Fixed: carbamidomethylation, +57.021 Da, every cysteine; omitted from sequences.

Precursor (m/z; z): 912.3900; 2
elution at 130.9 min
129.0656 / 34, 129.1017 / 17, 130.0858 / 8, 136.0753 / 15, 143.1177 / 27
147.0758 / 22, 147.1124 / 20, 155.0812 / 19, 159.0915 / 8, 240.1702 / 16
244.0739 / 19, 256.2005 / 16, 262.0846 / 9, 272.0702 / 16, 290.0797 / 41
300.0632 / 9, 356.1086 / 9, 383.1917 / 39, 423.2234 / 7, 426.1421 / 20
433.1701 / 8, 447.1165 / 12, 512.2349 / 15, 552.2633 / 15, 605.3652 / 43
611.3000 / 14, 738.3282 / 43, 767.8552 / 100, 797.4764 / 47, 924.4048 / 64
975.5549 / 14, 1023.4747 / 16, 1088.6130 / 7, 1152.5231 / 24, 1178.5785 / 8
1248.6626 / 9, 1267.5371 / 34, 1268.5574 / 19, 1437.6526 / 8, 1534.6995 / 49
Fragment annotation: {"y1 +K": 147.1124, "y3 +FE": 423.2234, "y4 +E": 552.2633, "y6 +GE": 738.3282, "y7 +W": 924.4048, "y8 +V": 1023.4747, "y8^2": 512.2349, "y9 +E": 1152.5231, "y10 +D": 1267.5371, "y12 +GL": 1437.6526, "y13 +P": 1534.6995, "y13^2": 767.8552, "b2 +EC": 290.0797, "y1-H2O": 129.1017, "y1-NH3": 130.0858, "b2-H2O": 272.0702, "b4-H2O": 426.1421, "a2": 262.0846, "int PG": 155.0812, "int PGLD": 383.1917, "int PGLDEV": 611.3000, "immonium W": 159.0915}
Putative peptide: ECPGLDEVWGEEFEK, probability 0.99
Modifications: only the fixed ones
Formula: C80H114N18O29S
Share of listed intensity explained: 64%
Cleavages seen: 10 of 14
Protein: Ribonucleoside-diphosphate reductase large subunit (RRM1, P23921)
Precursor neutral mass: 1822.765 Da
Stretches of unproven order: E1-C2, G4-L5, G10-E11, F13-E14

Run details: The sample analysed here came from Homo sapiens. Experimental condition: material: cultured cells; medium: RPMI 1640 with 10% fetal calf serum. Dissociation method: HCD.